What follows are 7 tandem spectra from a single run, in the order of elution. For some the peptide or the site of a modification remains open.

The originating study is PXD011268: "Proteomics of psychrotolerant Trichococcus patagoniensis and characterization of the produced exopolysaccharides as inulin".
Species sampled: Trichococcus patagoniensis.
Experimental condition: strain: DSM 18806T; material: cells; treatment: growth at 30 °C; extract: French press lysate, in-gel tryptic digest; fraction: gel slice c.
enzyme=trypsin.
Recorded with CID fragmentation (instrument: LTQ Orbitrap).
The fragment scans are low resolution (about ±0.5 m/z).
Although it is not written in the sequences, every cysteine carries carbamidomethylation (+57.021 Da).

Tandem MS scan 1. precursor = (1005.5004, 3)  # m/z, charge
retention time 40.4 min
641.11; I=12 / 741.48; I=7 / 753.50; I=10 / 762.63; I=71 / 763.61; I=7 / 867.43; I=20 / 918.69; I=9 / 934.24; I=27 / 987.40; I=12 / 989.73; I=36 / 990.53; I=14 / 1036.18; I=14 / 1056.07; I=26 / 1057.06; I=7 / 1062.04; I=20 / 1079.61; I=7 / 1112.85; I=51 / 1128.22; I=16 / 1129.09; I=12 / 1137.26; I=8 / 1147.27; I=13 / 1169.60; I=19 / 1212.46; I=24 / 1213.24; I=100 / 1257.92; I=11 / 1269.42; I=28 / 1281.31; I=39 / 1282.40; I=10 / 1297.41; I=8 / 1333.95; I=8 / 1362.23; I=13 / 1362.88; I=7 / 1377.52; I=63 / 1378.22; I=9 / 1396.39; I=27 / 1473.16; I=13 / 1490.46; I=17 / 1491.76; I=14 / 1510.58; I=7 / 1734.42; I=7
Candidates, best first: {"FLSEISLNDQPFVKDPDQTVSQ(deam)YAGSK": "75%", "FLSEISLNDQPFVKDPDQ(deam)TVSQYAGSK": "10%"}
The peaks do not settle the modification site.
Protein match: Elongation factor Ts (tsf, A0A2T5IK99)
Position in protein: 234-260
Measured neutral mass: 3013.479 Da
What each peak is for the first candidate:
641.11; I=12 = y12^2 / 741.48; I=7 = none / 753.50; I=10 = none / 762.63; I=71 = y14^2 / 763.61; I=7 = none / 867.43; I=20 = b15^2 / 918.69; I=9 = y25^3 / 934.24; I=27 = y17^2 / 987.40; I=12 = none / 989.73; I=36 = y18-18^2 or y18-17^2 / 990.53; I=14 = none / 1036.18; I=14 = none / 1056.07; I=26 = y19^2 / 1057.06; I=7 = none / 1062.04; I=20 = none / 1079.61; I=7 = b19-17^2 / 1112.85; I=51 = y20^2 / 1128.22; I=16 = none / 1129.09; I=12 = none / 1137.26; I=8 = b20^2 / 1147.27; I=13 = b10 / 1169.60; I=19 = y21^2 / 1212.46; I=24 = none / 1213.24; I=100 = y22^2 / 1257.92; I=11 = none / 1269.42; I=28 = y23^2 / 1281.31; I=39 = y12 / 1282.40; I=10 = y12 isotope / 1297.41; I=8 = none / 1333.95; I=8 = y24^2 / 1362.23; I=13 = b24^2 / 1362.88; I=7 = none / 1377.52; I=63 = y25^2 / 1378.22; I=9 = none / 1396.39; I=27 = y13 / 1473.16; I=13 = none / 1490.46; I=17 = b13 / 1491.76; I=14 = none / 1510.58; I=7 = none / 1734.42; I=7 = none

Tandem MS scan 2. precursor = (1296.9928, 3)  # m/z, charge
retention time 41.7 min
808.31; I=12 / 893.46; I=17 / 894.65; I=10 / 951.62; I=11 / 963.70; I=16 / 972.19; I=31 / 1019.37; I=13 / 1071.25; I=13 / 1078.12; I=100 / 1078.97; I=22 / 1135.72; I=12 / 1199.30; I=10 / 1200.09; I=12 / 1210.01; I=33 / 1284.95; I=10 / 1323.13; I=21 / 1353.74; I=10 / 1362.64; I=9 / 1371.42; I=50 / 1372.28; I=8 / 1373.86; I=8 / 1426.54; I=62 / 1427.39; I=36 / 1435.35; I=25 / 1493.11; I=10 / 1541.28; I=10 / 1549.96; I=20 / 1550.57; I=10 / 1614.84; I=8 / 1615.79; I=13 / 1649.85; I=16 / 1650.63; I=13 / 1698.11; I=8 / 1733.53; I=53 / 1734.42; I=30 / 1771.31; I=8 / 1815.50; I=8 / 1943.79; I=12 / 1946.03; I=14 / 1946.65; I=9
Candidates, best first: {"FLSEISLNDQPFVKDPDQTVSQYAGSKGGAVTSFVR picked at isotope +1": "70%", "FLSEISLNDQPFVKDPDQTVSQ(deam)YAGSKGGAVTSFVR": "15%"}
The 1 Da shift has two readings: isotope or deamidation.
Measured neutral mass: 3887.957 Da (M+1 peak)
What each peak is for the first candidate:
808.31; I=12 = none / 893.46; I=17 = y9 / 894.65; I=10 = y9 isotope / 951.62; I=11 = none / 963.70; I=16 = none / 972.19; I=31 = y19^2 / 1019.37; I=13 = b9 / 1071.25; I=13 = y30^3 / 1078.12; I=100 = y21^2 / 1078.97; I=22 = none / 1135.72; I=12 = y22^2 / 1199.30; I=10 = none / 1200.09; I=12 = y23^2 or b34-17^3 / 1210.01; I=33 = y34^3 / 1284.95; I=10 = none / 1323.13; I=21 = y25^2 / 1353.74; I=10 = none / 1362.64; I=9 = none / 1371.42; I=50 = y26^2 / 1372.28; I=8 = none / 1373.86; I=8 = none / 1426.54; I=62 = none / 1427.39; I=36 = none / 1435.35; I=25 = y27^2 / 1493.11; I=10 = y28^2 / 1541.28; I=10 = none / 1549.96; I=20 = y29^2 / 1550.57; I=10 = none / 1614.84; I=8 = y16 / 1615.79; I=13 = none / 1649.85; I=16 = y31^2 / 1650.63; I=13 = none / 1698.11; I=8 = none / 1733.53; I=53 = none / 1734.42; I=30 = none / 1771.31; I=8 = y33^2 / 1815.50; I=8 = none / 1943.79; I=12 = none / 1946.03; I=14 = b17 / 1946.65; I=9 = none

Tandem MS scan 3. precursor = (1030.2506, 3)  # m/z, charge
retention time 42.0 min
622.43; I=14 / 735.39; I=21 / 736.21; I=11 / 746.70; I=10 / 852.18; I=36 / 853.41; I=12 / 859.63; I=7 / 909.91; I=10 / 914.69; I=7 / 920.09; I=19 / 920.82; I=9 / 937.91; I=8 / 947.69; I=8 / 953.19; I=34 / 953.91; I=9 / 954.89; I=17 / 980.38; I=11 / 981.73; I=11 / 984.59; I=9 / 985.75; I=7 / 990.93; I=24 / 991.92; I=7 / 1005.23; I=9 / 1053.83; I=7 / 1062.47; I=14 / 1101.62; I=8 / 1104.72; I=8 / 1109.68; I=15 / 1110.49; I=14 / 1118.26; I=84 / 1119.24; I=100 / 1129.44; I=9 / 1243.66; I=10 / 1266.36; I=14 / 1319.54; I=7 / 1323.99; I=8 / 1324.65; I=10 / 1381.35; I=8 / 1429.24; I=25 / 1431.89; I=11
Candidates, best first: {"LLVNGTNEAAHQAGDKVQLYLPPSKIVLV picked at isotope +1": "80%", "LLVN(deam)GTNEAAHQAGDKVQLYLPPSKIVLV": "5%"}
The 1 Da shift has two readings: isotope or deamidation.
Protein match: Putative spermidine/putrescine transport system ATP-binding protein (C8U37_11316, A0A2T5IIE2)
Position in protein: 317-345
Measured neutral mass: 3087.730 Da (M+1 peak)
What each peak is for the first candidate:
622.43; I=14 = none / 735.39; I=21 = none / 736.21; I=11 = none / 746.70; I=10 = b15^2 / 852.18; I=36 = none / 853.41; I=12 = none / 859.63; I=7 = none / 909.91; I=10 = none / 914.69; I=7 = none / 920.09; I=19 = none / 920.82; I=9 = y17^2 / 937.91; I=8 = none / 947.69; I=8 = y9-18 / 953.19; I=34 = b27^3 / 953.91; I=9 = none / 954.89; I=17 = y27^3 / 980.38; I=11 = b19^2 / 981.73; I=11 = none / 984.59; I=9 = y18^2 / 985.75; I=7 = none / 990.93; I=24 = none / 991.92; I=7 = none / 1005.23; I=9 = none / 1053.83; I=7 = none / 1062.47; I=14 = b20^2 / 1101.62; I=8 = none / 1104.72; I=8 = none / 1109.68; I=15 = b21-18^2 / 1110.49; I=14 = none / 1118.26; I=84 = b21^2 / 1119.24; I=100 = none / 1129.44; I=9 = none / 1243.66; I=10 = none / 1266.36; I=14 = none / 1319.54; I=7 = b13 / 1323.99; I=8 = none / 1324.65; I=10 = y25^2 / 1381.35; I=8 = none / 1429.24; I=25 = b27^2 / 1431.89; I=11 = none

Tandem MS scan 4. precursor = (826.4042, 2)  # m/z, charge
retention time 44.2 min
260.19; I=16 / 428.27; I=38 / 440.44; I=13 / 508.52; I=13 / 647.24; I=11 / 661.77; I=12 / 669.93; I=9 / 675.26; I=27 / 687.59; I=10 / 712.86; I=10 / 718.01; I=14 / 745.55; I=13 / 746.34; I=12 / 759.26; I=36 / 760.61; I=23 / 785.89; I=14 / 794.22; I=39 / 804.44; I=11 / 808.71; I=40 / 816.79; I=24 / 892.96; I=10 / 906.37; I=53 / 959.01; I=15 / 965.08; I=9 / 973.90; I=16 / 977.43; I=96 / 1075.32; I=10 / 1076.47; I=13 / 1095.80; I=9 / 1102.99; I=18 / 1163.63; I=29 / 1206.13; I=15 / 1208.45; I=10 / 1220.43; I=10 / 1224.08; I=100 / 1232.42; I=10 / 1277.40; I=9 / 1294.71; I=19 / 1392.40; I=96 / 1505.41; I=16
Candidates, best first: {"MQN(deam)GGWAFAM(ox)IPAIK": "95%"}
Bonds covered: 9 of 14
Protein match: PTS system IID component (Man family) (C8U37_10883, A0A2T5IL09)
Position in protein: 36-50
Measured neutral mass: 1650.794 Da
What each peak is:
260.19; I=16 = y2 / 428.27; I=38 = y4 / 440.44; I=13 = none / 508.52; I=13 = none / 647.24; I=11 = a6 / 661.77; I=12 = none / 669.93; I=9 = none / 675.26; I=27 = b6 / 687.59; I=10 = none / 712.86; I=10 = none / 718.01; I=14 = none / 745.55; I=13 = none / 746.34; I=12 = none / 759.26; I=36 = y7 / 760.61; I=23 = none / 785.89; I=14 = none / 794.22; I=39 = none / 804.44; I=11 = none / 808.71; I=40 = none / 816.79; I=24 = none / 892.96; I=10 = none / 906.37; I=53 = y8 / 959.01; I=15 = none / 965.08; I=9 = none / 973.90; I=16 = none / 977.43; I=96 = y9 / 1075.32; I=10 = none / 1076.47; I=13 = none / 1095.80; I=9 = none / 1102.99; I=18 = none / 1163.63; I=29 = y10 / 1206.13; I=15 = none / 1208.45; I=10 = none / 1220.43; I=10 = y11 / 1224.08; I=100 = none / 1232.42; I=10 = none / 1277.40; I=9 = y12 / 1294.71; I=19 = none / 1392.40; I=96 = y13 or b13 / 1505.41; I=16 = b14

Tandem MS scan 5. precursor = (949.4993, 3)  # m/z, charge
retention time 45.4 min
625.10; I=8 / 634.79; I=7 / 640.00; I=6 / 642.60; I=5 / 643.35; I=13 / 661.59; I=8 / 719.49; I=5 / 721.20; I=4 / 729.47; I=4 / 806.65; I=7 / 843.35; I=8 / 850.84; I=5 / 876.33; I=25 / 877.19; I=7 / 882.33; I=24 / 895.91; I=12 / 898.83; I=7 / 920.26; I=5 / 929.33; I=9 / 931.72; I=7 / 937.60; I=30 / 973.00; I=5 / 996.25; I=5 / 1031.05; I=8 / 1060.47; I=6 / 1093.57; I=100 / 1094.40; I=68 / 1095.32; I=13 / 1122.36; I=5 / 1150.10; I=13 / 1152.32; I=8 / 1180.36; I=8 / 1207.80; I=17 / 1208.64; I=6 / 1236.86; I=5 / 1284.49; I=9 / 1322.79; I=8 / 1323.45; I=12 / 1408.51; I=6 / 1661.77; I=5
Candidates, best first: {"TTTLRVIAGLIEPNDGTFAVDGT(fo)DLTK": "20%", "TTTLRVIAGLIEPNDGTFAVDGTDLT(fo)K": "20%"}
The peaks do not settle the modification site.
Measured neutral mass: 2845.476 Da
What each peak is for the first candidate:
625.10; I=8 = none / 634.79; I=7 = b12^2 / 640.00; I=6 = none / 642.60; I=5 = none / 643.35; I=13 = none / 661.59; I=8 = none / 719.49; I=5 = none / 721.20; I=4 = none / 729.47; I=4 = none / 806.65; I=7 = none / 843.35; I=8 = none / 850.84; I=5 = none / 876.33; I=25 = y8 / 877.19; I=7 = none / 882.33; I=24 = y25^3 / 895.91; I=12 = none / 898.83; I=7 = none / 920.26; I=5 = none / 929.33; I=9 = y9-18 / 931.72; I=7 = none / 937.60; I=30 = none / 973.00; I=5 = none / 996.25; I=5 = y19^2 / 1031.05; I=8 = none / 1060.47; I=6 = none / 1093.57; I=100 = b21^2 / 1094.40; I=68 = none / 1095.32; I=13 = none / 1122.36; I=5 = none / 1150.10; I=13 = none / 1152.32; I=8 = none / 1180.36; I=8 = none / 1207.80; I=17 = none / 1208.64; I=6 = none / 1236.86; I=5 = none / 1284.49; I=9 = none / 1322.79; I=8 = y25^2 / 1323.45; I=12 = none / 1408.51; I=6 = none / 1661.77; I=5 = none

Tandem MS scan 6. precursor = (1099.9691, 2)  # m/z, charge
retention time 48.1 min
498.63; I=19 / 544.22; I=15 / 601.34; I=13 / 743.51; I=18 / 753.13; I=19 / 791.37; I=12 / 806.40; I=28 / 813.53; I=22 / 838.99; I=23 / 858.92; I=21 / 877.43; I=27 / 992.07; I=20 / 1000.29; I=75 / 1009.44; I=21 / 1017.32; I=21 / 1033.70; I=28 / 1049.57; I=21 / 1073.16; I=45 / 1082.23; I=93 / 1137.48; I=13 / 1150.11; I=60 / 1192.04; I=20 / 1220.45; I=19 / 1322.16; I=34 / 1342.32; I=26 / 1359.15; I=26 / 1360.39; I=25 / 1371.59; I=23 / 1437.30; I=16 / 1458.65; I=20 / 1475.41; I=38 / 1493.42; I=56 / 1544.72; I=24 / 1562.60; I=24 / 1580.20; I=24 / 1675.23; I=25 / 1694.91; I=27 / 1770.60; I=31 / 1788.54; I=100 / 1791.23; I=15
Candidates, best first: {"MGGSGNGGSGN(deam)TGDPLDSILNDY": "45%", "MGGSGN(deam)GGSGNTGDPLDSILNDY": "30%"}
The peaks do not settle the modification site.
Measured neutral mass: 2197.924 Da
What each peak is for the first candidate:
498.63; I=19 = none / 544.22; I=15 = none / 601.34; I=13 = none / 743.51; I=18 = none / 753.13; I=19 = none / 791.37; I=12 = none / 806.40; I=28 = none / 813.53; I=22 = none / 838.99; I=23 = y7 / 858.92; I=21 = none / 877.43; I=27 = none / 992.07; I=20 = none / 1000.29; I=75 = none / 1009.44; I=21 = none / 1017.32; I=21 = b13-18 / 1033.70; I=28 = none / 1049.57; I=21 = y9 / 1073.16; I=45 = none / 1082.23; I=93 = none / 1137.48; I=13 = none / 1150.11; I=60 = b14 / 1192.04; I=20 = none / 1220.45; I=19 = none / 1322.16; I=34 = y12 / 1342.32; I=26 = b16-18 / 1359.15; I=26 = none / 1360.39; I=25 = none / 1371.59; I=23 = none / 1437.30; I=16 = y13 / 1458.65; I=20 = none / 1475.41; I=38 = b17 / 1493.42; I=56 = none / 1544.72; I=24 = none / 1562.60; I=24 = b18 / 1580.20; I=24 = none / 1675.23; I=25 = none / 1694.91; I=27 = none / 1770.60; I=31 = b20-18 / 1788.54; I=100 = b20 / 1791.23; I=15 = none

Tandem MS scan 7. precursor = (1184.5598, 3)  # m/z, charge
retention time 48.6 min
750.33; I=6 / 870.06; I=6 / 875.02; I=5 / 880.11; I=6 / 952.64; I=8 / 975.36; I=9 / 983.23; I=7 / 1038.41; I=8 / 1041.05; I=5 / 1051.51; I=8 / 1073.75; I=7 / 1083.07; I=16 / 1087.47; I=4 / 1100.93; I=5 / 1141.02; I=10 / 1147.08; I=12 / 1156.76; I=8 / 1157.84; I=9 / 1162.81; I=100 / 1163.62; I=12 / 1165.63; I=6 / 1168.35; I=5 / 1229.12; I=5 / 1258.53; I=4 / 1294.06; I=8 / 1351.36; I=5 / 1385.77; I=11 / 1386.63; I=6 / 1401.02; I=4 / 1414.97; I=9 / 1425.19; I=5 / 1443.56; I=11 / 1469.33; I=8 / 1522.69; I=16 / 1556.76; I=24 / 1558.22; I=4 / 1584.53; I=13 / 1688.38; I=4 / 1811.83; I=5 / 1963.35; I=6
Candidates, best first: {"KYM(ox)PEGPQFYPDDQVTDHPEYFVVSEFIR picked at isotope +2": "80%", "KYM(ox)PEGPQ(deam)FYPDDQVTDHPEYFVVSEFIR picked at isotope +1": "5%"}
The 1 Da shift has two readings: isotope or deamidation.
Protein match: GTPase Era (era, A0A2T5IKB9)
Position in protein: 171-199
Measured neutral mass: 3550.658 Da (M+2 peak)
What each peak is for the first candidate:
750.33; I=6 = y6 / 870.06; I=6 = y14^2 / 875.02; I=5 = none / 880.11; I=6 = none / 952.64; I=8 = none / 975.36; I=9 = none / 983.23; I=7 = y16^2 / 1038.41; I=8 = none / 1041.05; I=5 = y17^2 / 1051.51; I=8 = none / 1073.75; I=7 = none / 1083.07; I=16 = b18^2 / 1087.47; I=4 = none / 1100.93; I=5 = none / 1141.02; I=10 = none / 1147.08; I=12 = y19^2 / 1156.76; I=8 = none / 1157.84; I=9 = none / 1162.81; I=100 = none / 1163.62; I=12 = none / 1165.63; I=6 = none / 1168.35; I=5 = none / 1229.12; I=5 = none / 1258.53; I=4 = none / 1294.06; I=8 = none / 1351.36; I=5 = b22^2 / 1385.77; I=11 = y11 / 1386.63; I=6 = y11 isotope / 1401.02; I=4 = b23^2 / 1414.97; I=9 = y23^2 / 1425.19; I=5 = none / 1443.56; I=11 = y24^2 / 1469.33; I=8 = b12 / 1522.69; I=16 = y12 / 1556.76; I=24 = none / 1558.22; I=4 = b26^2 / 1584.53; I=13 = b13 / 1688.38; I=4 = b28^2 / 1811.83; I=5 = b15 / 1963.35; I=6 = none